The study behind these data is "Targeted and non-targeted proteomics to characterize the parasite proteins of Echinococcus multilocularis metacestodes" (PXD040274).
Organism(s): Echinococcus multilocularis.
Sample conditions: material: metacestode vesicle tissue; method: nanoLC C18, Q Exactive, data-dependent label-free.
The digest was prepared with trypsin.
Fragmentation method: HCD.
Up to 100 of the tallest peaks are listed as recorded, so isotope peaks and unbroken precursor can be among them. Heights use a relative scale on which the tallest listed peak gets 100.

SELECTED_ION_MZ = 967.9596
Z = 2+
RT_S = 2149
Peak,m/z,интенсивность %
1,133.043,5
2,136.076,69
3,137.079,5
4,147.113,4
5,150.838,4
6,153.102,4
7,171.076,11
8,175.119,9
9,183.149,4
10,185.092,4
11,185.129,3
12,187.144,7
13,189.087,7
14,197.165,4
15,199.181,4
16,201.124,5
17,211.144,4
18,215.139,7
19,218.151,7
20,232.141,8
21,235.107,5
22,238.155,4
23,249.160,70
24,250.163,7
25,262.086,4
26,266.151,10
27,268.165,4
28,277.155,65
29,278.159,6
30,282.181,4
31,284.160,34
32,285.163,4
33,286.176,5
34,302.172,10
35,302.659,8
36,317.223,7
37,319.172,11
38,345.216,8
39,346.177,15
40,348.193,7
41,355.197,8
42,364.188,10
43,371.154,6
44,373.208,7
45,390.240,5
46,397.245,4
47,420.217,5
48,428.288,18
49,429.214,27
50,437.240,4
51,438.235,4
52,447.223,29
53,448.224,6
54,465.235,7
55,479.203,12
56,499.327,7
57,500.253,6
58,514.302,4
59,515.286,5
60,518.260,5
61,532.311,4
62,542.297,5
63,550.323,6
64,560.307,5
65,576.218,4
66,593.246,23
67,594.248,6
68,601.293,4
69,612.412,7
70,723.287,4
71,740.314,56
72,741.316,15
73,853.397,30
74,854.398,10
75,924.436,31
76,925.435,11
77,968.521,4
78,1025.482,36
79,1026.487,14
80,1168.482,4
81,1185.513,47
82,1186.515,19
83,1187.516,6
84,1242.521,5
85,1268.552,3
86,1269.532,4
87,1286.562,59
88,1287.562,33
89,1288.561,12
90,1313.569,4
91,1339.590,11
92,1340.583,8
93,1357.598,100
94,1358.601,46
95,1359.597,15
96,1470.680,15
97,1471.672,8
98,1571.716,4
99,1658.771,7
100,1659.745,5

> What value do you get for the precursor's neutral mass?
The m/z less the proton mass (1.00728), all multiplied by 2, is 1933.905 Da.

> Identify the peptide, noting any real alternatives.
#1 YLSTIATC[+57.0215]TAIFNC[+57.0215]SGR: secure

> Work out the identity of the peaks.
133.04 = imm(C(cam)), 136.08 = imm(Y), 137.08 = imm(Y) isotope, 171.08 = internal ST-H2O, 175.12 = y1, 185.13 = internal IA, 187.14 = internal TI-CO, 189.09 = internal ST, 201.12 = internal LS, 215.14 = internal TI, 232.14 = y2, 249.16 = a2, 250.16 = a2 isotope, 262.09 = internal TC[+57.0215], 268.17 = internal TIA-H2O, 277.16 = b2, 278.16 = b2 isotope, 284.16 = internal LST-H2O, 285.16 = internal LST-H2O isotope, 286.18 = internal TIA, 302.17 = internal LST, 319.17 = y3, 346.18 = b3-H2O, 364.19 = b3, 373.21 = internal STIA, 437.24 = a4, 447.22 = b4-H2O, 448.22 = b4-H2O isotope, 465.24 = b4, 479.20 = y4, 560.31 = b5-H2O, 576.22 = y5-NH3, 593.25 = y5, 594.25 = y5 isotope, 723.29 = y6-NH3, 740.31 = y6, 741.32 = y6 isotope, 853.40 = y7, 854.40 = y7 isotope, 924.44 = y8, 925.44 = y8 isotope, 1025.48 = y9, 1026.49 = y9 isotope, 1168.48 = y10-NH3, 1185.51 = y10, 1186.52 = y10 isotope, 1187.52 = y10 2nd isotope, 1268.55 = y11-H2O, 1269.53 = y11-NH3, 1286.56 = y11, 1287.56 = y11 isotope, 1288.56 = y11 2nd isotope, 1339.59 = y12-H2O, 1340.58 = y12-H2O isotope, 1357.60 = y12, 1358.60 = y12 isotope, 1359.60 = y12 2nd isotope, 1470.68 = y13, 1471.67 = y13 isotope, 1658.77 = y15

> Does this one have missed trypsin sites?
Count: 0.

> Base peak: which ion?
m/z: 1357.598 | Ion: y12 | Description: the last 12 residues (ATCTAIFNCSGR), charge 1+

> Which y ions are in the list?
y1, y2, y3, y4, y5, y6, y7, y8, y9, y10, y11, y12, y13 and y15.

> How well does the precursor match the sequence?
Theory gives m/z 967.9586; the error is then +1.0 ppm.